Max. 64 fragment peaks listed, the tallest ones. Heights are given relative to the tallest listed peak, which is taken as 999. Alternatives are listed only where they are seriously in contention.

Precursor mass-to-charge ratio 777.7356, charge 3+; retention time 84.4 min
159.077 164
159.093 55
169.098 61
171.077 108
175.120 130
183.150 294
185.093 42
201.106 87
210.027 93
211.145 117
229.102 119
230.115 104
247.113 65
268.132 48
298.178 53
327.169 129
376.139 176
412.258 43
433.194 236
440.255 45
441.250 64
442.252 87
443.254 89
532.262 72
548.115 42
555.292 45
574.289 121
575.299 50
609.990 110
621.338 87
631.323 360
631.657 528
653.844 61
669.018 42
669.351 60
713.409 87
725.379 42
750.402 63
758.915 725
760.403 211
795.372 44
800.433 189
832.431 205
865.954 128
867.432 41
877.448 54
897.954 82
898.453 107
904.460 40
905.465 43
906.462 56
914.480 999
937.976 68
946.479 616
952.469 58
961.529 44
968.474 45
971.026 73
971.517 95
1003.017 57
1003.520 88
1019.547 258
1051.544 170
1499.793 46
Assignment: SAAPLPMM[Oxidation]PLSEEAIRPYVSR
Confidence in the match: 95%
Other candidates: -
Elemental formula: C102H167N27O31S2; Theoretical neutral mass: 2330.1763 Da; Error: +3.7 ppm; Bond coverage: 11 of 20; Organism: Homo sapiens; Measured neutral mass: 2330.185 Da; Order not fixed by the main ion series: S1-A2, P9-L10, S11-R16, Y18-S20
Fragment annotation: 175.120 (y1), 621.338 (y5), 653.844 (y11 2+), 758.915 (y13 2+), 832.431 (y14 2+), 897.954 (y15 2+), 946.479 (y16 2+), 1003.017 (y17 2+), 1051.544 (y18 2+), 159.077 (b2), 230.115 (b3), 327.169 (b4), 440.255 (b5), 904.460 (b17 2+), 1499.793 (y13-NH3), 750.402 (y13-NH3 2+), 800.433 (y14-CH4SO 2+), 865.954 (y15-CH4SO 2+), 914.480 (y16-CH4SO 2+), 937.976 (y16-NH3 2+), 971.026 (y17-CH4SO 2+), 1019.547 (y18-CH4SO 2+), 961.529 (b10-CH4SO), 412.258 (a5), 298.178 (internal PLS), 376.139 (internal PMM[Oxidation]), 898.453 (y15 2+ iso1), 1003.520 (y17 2+ iso1)

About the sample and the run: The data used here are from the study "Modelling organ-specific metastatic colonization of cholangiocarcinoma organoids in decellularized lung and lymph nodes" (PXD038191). The analysed material came from Homo sapiens. Recorded for this sample: material: decellularized lung tissue. The peptides come from proteins digested with trypsin. These are HCD spectra acquired on Orbitrap Fusion Lumos.